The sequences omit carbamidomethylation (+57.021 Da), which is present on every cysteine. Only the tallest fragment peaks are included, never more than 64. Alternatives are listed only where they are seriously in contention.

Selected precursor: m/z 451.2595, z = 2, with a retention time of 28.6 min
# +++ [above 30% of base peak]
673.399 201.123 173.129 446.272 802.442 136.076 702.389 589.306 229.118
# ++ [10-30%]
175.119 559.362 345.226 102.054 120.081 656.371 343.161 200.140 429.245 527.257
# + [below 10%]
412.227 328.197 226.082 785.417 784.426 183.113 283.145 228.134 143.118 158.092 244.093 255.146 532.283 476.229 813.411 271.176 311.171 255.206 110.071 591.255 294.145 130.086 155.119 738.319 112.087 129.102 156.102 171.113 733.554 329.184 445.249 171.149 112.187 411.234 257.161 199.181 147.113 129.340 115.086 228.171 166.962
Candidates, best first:
#1 VENITGIR [99%]
Elemental formula: C38H68N12O13 | Calculated monoisotopic mass: 900.5029 Da | Precursor mass error: +1.7 ppm | Bond coverage: 6 of 7 | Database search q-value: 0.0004 | Protein match: Pyruvate, phosphate dikinase (ppdK, S6A7V9) | Order not shown by the fragments: G6-I7
Assignments: 102.054 imm. E; 112.087 imm. R-NH3; 143.118 internal-GI-CO; 158.092 y1-NH3; 171.113 internal-GI; 175.119 y1; 200.140 internal-NI-CO; 201.123 a2; 226.082 internal-EN-H2O; 228.134 internal-NI; 229.118 b2; 244.093 internal-EN; 271.176 y2-NH3; 311.171 internal-NIT-H2O; 328.197 y3-NH3; 329.184 internal-NIT; 343.161 b3; 345.226 y3; 429.245 y4-NH3; 446.272 y4; 559.362 y5; 656.371 y6-NH3; 673.399 y6; 784.426 y7-H2O; 785.417 y7-NH3; 802.442 y7

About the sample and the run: The sample: organism: Treponema pedis; material: cell pellet. Cleaved with trypsin. The mass spectrometer was Q Exactive.